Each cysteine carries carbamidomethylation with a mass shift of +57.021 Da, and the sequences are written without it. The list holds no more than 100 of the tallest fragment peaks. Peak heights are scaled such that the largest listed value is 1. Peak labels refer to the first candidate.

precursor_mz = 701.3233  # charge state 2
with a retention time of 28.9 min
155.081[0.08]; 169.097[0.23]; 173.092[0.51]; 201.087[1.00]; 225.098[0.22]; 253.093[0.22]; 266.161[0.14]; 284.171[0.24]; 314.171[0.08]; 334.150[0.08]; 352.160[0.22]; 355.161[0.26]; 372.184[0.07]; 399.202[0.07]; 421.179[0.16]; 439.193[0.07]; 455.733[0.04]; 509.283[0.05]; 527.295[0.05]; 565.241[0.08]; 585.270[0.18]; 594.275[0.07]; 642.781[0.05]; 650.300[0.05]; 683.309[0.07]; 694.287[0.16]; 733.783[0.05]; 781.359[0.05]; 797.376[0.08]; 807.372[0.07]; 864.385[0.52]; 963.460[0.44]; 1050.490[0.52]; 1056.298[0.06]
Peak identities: 565.241 is y4; 694.287 is y5 +E; 807.372 is y6 +L; 864.385 is y7 +G; 963.460 is y8 +V; 1050.490 is y9 +S; 594.275 is y10²⁺ +H; 352.160 is b3 +VDH; 439.193 is b4 +S; 585.270 is y10-H2O²⁺; 642.781 is y11-H2O²⁺; 334.150 is b3-H2O; 421.179 is b4-H2O; 225.098 is int(HS); 253.093 is int(DH)
Top candidate: VDHSVGLECTER - high, 99%
Molecular formula: C56H92N18O22S | Precursor mass error: -2.4 ppm | Intensity explained: 49% | Cleavages seen: 7 of 11 | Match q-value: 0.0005 | Organism: Salmo salar | Observed mass: 1400.632 Da | Residues the ladder does not order: V1-D2, C9-R12

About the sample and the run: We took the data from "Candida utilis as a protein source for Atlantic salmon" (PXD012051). Organism of origin: Salmo salar. The peptides result from digestion with trypsin. Source instrument: Q Exactive.